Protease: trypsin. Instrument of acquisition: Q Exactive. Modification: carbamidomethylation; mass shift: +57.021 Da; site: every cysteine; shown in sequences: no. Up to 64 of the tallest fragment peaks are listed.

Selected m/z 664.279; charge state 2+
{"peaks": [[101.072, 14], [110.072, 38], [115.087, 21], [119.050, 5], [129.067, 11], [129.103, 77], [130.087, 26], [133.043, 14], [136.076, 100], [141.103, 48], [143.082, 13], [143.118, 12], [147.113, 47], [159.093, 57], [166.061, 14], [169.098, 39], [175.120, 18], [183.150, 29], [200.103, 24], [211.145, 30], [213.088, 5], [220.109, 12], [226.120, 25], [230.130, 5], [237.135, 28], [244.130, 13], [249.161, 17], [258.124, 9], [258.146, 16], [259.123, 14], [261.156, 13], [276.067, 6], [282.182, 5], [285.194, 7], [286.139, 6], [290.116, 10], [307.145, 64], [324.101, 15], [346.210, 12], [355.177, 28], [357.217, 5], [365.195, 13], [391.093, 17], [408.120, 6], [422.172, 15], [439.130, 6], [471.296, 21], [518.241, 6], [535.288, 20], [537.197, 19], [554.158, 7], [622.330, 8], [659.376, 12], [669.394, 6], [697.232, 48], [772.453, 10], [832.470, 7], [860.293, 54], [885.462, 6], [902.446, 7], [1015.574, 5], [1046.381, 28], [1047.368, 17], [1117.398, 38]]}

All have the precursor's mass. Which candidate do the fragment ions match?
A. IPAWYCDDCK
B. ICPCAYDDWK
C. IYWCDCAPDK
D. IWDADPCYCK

A; IPAWYCDDCK.

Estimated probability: 99%
Assigned peaks:
129.103	y(1)-H2O+
130.087	y(1)-NH3+
133.043	imm C(cam)
136.076	imm Y
141.103	PA-CO internal
147.113	y(1)+
159.093	imm W
169.098	PA internal
183.150	a(2)+
211.145	b(2)+
230.130	AW-CO internal
258.124	AW internal
276.067	CD internal
282.182	b(3)+
290.116	y(2)-NH3+
307.145	y(2)+
324.101	YC internal
355.177	PAW internal
391.093	CDD internal
422.172	y(3)+
439.130	YCD internal
518.241	PAWY internal
537.197	y(4)+
554.158	YCDD internal
697.232	y(5)+
860.293	y(6)+
1046.381	y(7)+
Probable co-eluting peptide: AAGLDKIIAEAQK (2+, m/z 664.38): b(2)+ 143.082, b(3)+ 200.103, y(3)+ 346.210, y(6)+ 659.376, b(7)+ 669.394, y(7)+ 772.453